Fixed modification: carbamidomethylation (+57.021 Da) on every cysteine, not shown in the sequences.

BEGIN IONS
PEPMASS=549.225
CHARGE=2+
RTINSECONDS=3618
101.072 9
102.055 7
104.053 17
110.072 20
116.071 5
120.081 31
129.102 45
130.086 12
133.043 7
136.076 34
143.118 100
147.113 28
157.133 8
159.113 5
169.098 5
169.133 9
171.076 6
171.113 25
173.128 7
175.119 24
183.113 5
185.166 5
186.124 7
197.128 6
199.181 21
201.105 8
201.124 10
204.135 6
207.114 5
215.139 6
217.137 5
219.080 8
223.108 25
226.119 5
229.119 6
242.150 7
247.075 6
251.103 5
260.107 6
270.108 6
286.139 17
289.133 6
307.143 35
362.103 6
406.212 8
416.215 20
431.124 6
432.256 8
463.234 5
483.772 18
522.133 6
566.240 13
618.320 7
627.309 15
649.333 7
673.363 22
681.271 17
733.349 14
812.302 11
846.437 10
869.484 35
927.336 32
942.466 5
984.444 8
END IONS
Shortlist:
1) GIDMDCVCK (99%)
Modified residues: only the fixed ones | Elemental formula: C42H72N12O16S3 | Calculated monoisotopic mass: 1096.4351 Da | Explained intensity: 42% | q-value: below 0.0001 | From protein: Uncharacterized protein (DPMN_031324, A0A9D4RH80) | Residues: 2152-2160 | Stretches of unproven order: G1-I2
Peak annotations:
  104.053 immonium M
  129.102 y1-H2O
  130.086 y1-NH3
  133.043 immonium C(cam)
  143.118 a2
  147.113 y1
  171.113 b2
  286.139 b3
  289.133 y2-H2O
  307.143 y2
  362.103 int(DMD)
  406.212 y3
  522.133 int(DMDC)
  566.240 y4
  681.271 y5
  927.336 y7

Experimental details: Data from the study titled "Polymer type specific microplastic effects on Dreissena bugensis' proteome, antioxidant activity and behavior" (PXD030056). This one is from Dreissena rostriformis bugensis. Experimental condition: material: digestive gland. Digestion enzyme: trypsin. Instrument of acquisition: Q Exactive HF-X.